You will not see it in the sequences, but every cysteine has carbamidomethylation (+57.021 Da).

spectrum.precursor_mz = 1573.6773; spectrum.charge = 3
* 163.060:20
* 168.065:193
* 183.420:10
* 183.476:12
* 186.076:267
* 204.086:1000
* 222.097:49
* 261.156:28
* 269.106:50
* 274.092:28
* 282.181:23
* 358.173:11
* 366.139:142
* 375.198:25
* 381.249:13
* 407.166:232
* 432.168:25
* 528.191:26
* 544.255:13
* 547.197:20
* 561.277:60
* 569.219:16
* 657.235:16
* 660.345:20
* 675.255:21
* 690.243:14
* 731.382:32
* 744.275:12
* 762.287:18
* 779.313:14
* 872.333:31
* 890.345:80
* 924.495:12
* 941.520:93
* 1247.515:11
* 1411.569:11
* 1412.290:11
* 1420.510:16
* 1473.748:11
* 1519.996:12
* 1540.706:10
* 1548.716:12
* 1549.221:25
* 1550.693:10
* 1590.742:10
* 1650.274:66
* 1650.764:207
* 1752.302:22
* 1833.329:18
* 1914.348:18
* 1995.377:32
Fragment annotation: -
Sequences that fit: unassigned
Precursor neutral mass: 4718.010 Da

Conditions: Enzyme used for proteolysis: trypsin. Fragmentation method: HCD.